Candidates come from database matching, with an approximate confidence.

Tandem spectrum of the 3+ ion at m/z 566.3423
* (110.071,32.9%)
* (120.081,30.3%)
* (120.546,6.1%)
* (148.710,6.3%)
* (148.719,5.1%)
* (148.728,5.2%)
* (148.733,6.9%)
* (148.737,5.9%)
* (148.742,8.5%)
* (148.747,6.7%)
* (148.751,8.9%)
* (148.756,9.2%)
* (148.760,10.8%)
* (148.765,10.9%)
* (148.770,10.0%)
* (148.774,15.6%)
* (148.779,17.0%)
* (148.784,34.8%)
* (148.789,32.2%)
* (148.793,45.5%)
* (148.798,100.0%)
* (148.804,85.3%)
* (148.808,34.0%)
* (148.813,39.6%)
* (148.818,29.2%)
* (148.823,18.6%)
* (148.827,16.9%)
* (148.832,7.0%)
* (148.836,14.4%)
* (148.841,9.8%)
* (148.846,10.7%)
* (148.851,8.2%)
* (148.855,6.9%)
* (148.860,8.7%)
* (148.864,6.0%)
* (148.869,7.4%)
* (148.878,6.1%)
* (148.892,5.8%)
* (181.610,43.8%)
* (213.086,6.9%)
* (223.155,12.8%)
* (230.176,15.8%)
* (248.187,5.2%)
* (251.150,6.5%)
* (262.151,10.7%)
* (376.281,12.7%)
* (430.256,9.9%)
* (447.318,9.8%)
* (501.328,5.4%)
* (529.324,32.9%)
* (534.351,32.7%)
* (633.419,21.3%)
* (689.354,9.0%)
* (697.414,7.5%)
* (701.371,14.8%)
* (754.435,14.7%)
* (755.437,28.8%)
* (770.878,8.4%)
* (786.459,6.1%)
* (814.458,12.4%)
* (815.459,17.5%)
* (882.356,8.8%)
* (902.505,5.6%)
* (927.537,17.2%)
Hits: {"[TMT6plex]-IDADGILHVSAK[TMT6plex]": "99%"}
Modified residues: a TMT 6/10/11-plex tag on the N-terminus and a TMT 6/10/11-plex tag on K12 | Chemical formula: C70[13C]8H131N17[15N]2O22 | Calculated monoisotopic mass: 1695.9925 Da | Mass error: +7.4 ppm | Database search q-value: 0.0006 | From protein: Chaperone protein DnaK (dnaK, P0A6Z0) | Stretches of unproven order: I1-A3, D4-G5
Peak identities:
b3 529.324
imm H 110.071
y3 534.351
y4 633.419
b7 927.537
b5 701.371
y1 376.281
b6 814.458
y2 447.318
a6 786.459
a3 501.328

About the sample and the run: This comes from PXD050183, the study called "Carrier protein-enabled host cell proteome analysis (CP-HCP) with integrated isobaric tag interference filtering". Sample organism: Escherichia coli. DH5-alpha E. coli grown in LB, lysed, trypsin-digested, TMT-labelled and multiplexed with varying carrier proteome and BSA; analysed on Orbitrap Fusion by data-dependent MS2 or SPS-MS3 with real-time search. Recorded for this sample: strain: DH5-alpha; material: cell lysate digest; medium: LB broth. Digestion protease: trypsin. Recorded with HCD fragmentation (instrument: Orbitrap Fusion).